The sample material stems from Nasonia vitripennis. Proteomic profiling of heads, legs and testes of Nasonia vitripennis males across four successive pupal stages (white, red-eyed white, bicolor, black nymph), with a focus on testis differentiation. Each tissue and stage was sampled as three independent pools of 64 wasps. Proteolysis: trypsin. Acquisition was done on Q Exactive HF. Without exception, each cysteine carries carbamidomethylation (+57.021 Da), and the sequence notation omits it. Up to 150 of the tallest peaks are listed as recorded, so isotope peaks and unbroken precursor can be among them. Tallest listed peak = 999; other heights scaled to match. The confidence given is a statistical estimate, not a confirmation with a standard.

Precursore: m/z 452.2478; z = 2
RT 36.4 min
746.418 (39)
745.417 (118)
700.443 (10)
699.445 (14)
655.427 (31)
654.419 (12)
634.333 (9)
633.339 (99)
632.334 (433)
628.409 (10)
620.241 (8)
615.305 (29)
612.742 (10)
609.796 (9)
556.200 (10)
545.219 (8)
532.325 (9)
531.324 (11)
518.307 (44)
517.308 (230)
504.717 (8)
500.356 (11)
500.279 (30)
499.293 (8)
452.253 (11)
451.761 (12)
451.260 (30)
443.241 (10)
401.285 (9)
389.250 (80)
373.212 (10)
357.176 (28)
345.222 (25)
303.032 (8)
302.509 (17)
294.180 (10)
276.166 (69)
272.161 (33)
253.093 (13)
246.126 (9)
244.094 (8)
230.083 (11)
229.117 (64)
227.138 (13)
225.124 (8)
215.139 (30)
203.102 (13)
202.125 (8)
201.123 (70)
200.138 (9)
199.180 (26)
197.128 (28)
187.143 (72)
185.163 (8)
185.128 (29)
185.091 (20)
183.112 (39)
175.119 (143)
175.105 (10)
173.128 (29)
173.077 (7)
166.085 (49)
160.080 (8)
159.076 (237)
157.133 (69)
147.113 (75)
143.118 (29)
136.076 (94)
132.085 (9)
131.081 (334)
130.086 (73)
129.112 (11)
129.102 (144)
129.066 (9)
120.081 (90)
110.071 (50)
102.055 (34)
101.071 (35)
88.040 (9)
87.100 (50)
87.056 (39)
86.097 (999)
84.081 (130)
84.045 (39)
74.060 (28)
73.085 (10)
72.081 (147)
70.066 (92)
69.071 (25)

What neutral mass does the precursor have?
The neutral mass is 902.481 Da, from (m/z − 1.00728) × 2.

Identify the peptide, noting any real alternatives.
SAIDQLTR (near certain)

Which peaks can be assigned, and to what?
immonium L/I (86.097), y5 (632.334), a2 (131.081), b2 (159.076), y4 (517.308), y1 (175.119), y6 (745.417), y5+i (633.339), y3 (389.250), internal LT-28 (187.143), internal ID-28 (201.123), y2 (276.166), internal AI-28 (157.133), internal ID (229.117), immonium L/I+i (87.100), y4+i (518.307), y6+i (746.418), immonium Q-17 (84.045), immonium Q (101.071), b3 (272.161), y4-17 (500.279), internal LT (215.139), internal AI (185.128), y5-17 (615.305), internal LT-18 (197.128), immonium T (74.060), internal IDQ (357.176), immonium R (129.112), prec-18^2 (443.241), y6^2 (373.212), immonium D (88.040), a2+i (132.085), internal DQ (244.094), y4-18 (499.293), b2+i (160.080), internal ID-28+i (202.125)

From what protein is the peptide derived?
Ketoreductase domain-containing protein (A0A7M7LJY3), residues 156 to 163.

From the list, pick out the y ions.
y1, y2, y3, y4, y5 and y6.

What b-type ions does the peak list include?
b2 and b3.